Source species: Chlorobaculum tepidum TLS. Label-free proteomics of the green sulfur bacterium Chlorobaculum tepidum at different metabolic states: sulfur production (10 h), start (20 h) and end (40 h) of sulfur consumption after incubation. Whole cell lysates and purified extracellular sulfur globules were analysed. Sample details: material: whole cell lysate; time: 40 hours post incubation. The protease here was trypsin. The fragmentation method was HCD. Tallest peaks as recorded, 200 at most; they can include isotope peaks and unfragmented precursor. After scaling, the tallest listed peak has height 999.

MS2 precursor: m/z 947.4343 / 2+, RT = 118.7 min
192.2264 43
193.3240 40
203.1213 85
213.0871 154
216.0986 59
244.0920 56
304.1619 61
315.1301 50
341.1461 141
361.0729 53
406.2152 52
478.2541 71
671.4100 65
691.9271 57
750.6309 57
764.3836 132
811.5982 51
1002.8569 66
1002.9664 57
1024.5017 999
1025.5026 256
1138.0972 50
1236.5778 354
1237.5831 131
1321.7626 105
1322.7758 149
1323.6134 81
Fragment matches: 764.3836 -> y5+, 1024.5017 -> y7+, 1236.5778 -> y9+, 1323.6134 -> y10+, 203.1213 -> a2+, 213.0871 -> int. PD, 216.0986 -> int. QS, 244.0920 -> int. DQ, 341.1461 -> int. PDQ, 1025.5026 -> y7+ M+1, 1237.5831 -> y9+ M+1
Matches:
1. VMPDQSPDPYFQQWR: 90%
Theoretical neutral mass: 1892.8516 Da; Matched intensity: 70%; Bond coverage: 4 of 14; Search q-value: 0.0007; Source protein: arsenite-transporting ATPase (CT0980, Q8KDR5); Position in protein: 249-263; Taxon: Chlorobaculum tepidum; Precursor neutral mass: 1892.854 Da; Order taken from the database: V1-Q5, P7-D8, P9-Y10, F11-R15